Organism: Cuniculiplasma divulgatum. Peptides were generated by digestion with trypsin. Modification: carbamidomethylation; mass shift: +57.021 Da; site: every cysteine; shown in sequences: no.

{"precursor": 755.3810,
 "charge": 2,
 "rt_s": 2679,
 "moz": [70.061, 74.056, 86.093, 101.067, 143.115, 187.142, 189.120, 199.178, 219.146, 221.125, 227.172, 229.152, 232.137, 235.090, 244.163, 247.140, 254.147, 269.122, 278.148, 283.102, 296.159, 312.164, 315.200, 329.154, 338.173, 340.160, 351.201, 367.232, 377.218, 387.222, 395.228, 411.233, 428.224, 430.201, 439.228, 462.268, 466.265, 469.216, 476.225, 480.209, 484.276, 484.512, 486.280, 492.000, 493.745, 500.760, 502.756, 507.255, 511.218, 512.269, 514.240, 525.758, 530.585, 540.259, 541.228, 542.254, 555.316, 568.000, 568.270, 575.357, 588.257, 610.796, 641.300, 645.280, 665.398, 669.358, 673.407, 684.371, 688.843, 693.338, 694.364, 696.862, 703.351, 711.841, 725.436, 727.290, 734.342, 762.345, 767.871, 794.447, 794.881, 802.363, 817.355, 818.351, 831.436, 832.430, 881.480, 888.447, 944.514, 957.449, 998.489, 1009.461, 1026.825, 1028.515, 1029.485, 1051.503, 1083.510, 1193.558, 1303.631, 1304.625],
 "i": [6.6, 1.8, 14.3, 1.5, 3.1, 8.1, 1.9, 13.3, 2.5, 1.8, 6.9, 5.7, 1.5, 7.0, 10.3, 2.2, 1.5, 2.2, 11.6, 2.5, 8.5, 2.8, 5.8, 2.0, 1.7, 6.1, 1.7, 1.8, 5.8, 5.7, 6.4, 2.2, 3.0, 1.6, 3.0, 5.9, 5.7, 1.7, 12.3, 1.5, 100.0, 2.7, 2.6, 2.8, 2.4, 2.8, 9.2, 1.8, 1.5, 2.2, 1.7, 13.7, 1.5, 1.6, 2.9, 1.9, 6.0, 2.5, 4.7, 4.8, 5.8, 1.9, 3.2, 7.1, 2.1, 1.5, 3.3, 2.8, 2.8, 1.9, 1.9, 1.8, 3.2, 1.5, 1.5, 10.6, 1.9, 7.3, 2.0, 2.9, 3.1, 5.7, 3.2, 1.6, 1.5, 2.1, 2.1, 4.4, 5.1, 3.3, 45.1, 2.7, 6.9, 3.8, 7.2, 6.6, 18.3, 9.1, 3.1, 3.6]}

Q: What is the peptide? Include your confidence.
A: RGDVCGPVNAPPTVA [very high, 99%]

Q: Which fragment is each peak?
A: y2 at 189.120 | PPT-H2O internal at 278.148 | PPT internal at 296.159 | b3 at 329.154 | y4 at 387.222 | PPTV internal at 395.228 | b4 at 428.224 | y5-H2O at 466.265 | b9-H2O++ at 469.216 | y5 at 484.276 | y6 at 555.316 | b5 at 588.257 | b12++ at 610.796 | b6 at 645.280 | y7 at 669.358 | b10-NH3 at 1009.461 | b13-H2O at 1303.631 | b13-NH3 at 1304.625

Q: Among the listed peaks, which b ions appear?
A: b3, b4, b5, b6 and b12.